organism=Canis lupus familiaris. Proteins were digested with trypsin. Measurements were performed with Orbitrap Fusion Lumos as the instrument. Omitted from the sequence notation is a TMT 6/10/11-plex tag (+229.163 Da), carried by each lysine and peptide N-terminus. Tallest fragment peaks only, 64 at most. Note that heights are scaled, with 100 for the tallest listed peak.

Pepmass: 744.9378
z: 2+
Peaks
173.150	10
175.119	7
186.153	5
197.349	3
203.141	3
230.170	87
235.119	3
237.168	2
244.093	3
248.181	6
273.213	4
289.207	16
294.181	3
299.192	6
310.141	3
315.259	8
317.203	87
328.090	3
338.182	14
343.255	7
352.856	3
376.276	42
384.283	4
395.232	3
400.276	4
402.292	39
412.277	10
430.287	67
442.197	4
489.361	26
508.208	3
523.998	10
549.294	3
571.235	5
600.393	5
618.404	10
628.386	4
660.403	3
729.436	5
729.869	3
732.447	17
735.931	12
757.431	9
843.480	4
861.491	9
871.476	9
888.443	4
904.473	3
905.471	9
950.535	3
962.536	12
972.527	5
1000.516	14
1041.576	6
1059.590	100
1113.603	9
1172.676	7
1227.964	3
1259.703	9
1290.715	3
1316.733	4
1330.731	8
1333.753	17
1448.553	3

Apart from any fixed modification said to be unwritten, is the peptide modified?
No, there is none to report.

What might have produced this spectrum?
SIPTENELK
Confidence: confident, 99%

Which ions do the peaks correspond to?
230.17: tag ion
244.09: EN internal
289.21: a1
317.20: b1
376.28: y1
402.29: a2
412.28: b2-H2O
430.29: b2
442.20: PTEN internal
489.36: y2
571.24: PTENE internal
600.39: y3-H2O
618.40: y3
628.39: b4
729.44: a5
732.45: y4
735.93: precursor-H2O^2
757.43: b5
843.48: y5-H2O
861.49: y5
871.48: b6
962.54: y6
972.53: a7
1000.52: b7
1041.58: y7-H2O
1059.59: y7
1113.60: b8
1172.68: y8

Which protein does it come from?
Trafficking protein particle complex subunit 2-like protein (TRAPPC2L, A0A8P0TS13), residues 19 to 27.

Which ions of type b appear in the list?
b1, b2, b4, b5, b6, b7 and b8.